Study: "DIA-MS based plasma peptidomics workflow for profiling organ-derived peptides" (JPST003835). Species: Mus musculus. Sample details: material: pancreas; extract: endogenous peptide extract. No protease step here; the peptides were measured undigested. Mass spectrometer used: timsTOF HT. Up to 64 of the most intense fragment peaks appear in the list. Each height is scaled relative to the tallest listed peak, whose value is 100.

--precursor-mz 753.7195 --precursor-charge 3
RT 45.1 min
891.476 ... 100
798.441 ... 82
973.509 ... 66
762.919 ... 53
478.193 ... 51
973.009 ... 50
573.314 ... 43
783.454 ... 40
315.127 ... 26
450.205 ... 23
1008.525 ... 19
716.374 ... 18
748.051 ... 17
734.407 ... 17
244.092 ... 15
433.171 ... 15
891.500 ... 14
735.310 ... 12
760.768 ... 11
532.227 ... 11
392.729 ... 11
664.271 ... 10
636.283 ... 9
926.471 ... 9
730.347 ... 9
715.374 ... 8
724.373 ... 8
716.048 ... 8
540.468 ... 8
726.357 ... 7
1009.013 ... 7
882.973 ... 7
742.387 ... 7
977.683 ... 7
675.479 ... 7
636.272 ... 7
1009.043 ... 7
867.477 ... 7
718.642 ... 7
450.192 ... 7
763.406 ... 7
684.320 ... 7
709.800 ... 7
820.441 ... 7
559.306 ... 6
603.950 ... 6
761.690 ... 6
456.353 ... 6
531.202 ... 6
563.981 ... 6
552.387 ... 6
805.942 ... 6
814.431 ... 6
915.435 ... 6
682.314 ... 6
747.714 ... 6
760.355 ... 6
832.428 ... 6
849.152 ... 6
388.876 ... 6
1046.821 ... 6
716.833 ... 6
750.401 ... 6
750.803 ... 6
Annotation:
- 244.092: b3
- 315.127: b4
- 478.193: b5
- 573.314: y5
- 664.271: b6
- 734.407: y13^2+
- 735.310: b7
- 747.714: precursor-18^3+
- 762.919: y14^2+
- 783.454: y7
- 798.441: y15^2+
- 867.477: y8-17
- 891.476: y16^2+
- 973.009: y17^2+
- 973.509: y17^2+ isotope
- 1008.525: y18^2+
Match: GGEAYWAGGLHLYTPLPFRPG (90%)
Elemental formula: C108H151N27O27 | Precursor mass error: +4.2 ppm | Share of listed intensity explained: 60% | Order taken from the database: G1-E3, G9-T14, P15-L16, P17-G21